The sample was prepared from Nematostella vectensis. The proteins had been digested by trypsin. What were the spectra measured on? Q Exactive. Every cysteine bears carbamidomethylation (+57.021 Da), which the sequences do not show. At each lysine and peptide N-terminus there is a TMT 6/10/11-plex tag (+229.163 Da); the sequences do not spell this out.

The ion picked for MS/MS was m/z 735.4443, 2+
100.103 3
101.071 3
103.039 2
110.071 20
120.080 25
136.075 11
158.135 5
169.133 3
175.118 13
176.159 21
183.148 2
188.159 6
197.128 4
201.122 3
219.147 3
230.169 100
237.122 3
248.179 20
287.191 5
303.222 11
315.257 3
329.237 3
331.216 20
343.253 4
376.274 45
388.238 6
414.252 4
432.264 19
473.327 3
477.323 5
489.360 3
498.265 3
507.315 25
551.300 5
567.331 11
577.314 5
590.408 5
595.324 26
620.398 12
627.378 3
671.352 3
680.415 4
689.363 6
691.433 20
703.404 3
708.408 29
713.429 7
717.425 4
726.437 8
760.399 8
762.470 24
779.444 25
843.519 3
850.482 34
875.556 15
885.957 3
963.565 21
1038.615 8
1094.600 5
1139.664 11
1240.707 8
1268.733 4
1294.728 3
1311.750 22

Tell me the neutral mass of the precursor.
Using (m/z − 1.00728) × 2, the mass is 1468.874 Da.

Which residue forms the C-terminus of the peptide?
Lysine (K)

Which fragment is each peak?
376.274 y1, 507.315 y2, 620.398 y3, 691.433 y4, 762.470 y5, 875.556 y6, 1038.615 y7, 1139.664 y8, 331.216 b1, 432.264 b2, 595.324 b3, 708.408 b4, 779.444 b5, 850.482 b6, 963.565 b7, 1094.600 b8, 414.252 b2-H2O, 577.314 b3-H2O, 303.222 a1, 567.331 a3, 680.415 a4, 726.437 prec-H2O++, 136.075 Imm-Y, 230.169 whole tag

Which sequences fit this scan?
1. TTYLAALMK (prob. 99%)

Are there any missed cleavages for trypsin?
It has none.

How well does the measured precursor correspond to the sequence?
m/z calculated: 735.4437. Resulting error: +0.8 ppm.

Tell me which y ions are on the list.
y1, y2, y3, y4, y5, y6, y7 and y8.

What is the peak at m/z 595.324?
Ion b3 is the peak at m/z 595.324: the first 3 residues (TTY), charge 1+.